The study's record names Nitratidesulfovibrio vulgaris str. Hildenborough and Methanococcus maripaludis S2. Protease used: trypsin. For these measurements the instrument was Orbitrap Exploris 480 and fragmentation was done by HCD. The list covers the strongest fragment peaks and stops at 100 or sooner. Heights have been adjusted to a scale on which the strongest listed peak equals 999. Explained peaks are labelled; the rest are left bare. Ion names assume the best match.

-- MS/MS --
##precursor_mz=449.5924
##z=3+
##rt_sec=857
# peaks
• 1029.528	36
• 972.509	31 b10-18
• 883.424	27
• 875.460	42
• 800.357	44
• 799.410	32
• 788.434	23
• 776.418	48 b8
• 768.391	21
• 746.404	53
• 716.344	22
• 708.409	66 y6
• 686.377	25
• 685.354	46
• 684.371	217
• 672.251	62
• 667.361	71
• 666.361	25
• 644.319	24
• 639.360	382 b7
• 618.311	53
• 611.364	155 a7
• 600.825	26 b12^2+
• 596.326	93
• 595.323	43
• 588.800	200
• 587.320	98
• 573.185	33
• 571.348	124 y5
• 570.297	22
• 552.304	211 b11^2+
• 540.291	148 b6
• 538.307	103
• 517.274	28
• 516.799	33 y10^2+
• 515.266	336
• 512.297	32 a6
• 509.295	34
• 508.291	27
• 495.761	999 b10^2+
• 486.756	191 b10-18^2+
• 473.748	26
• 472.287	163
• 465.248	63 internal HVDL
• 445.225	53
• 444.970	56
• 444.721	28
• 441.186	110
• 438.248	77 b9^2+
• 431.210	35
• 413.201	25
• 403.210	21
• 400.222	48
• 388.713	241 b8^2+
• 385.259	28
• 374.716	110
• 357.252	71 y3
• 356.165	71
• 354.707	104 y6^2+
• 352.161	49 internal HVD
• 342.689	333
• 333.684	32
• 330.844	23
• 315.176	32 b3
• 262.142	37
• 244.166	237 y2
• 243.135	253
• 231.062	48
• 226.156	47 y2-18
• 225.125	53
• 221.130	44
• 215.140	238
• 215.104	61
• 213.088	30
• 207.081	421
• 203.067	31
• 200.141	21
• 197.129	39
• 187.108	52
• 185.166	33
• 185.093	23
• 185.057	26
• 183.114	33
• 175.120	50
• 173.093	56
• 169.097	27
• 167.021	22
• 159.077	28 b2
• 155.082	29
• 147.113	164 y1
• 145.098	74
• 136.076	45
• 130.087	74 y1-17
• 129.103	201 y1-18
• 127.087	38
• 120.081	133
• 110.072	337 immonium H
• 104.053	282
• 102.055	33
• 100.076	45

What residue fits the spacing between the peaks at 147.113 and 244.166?
Between the peaks lies a gap of 97.053, matching proline (P), for which the residue mass is 97.053.

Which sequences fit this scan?
TGRPGAVHVDLPK
Est. probability: 99%

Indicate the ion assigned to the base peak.
It is b10^2+ at m/z 495.761: the first 10 residues (TGRPGAVHVD), charge 2+.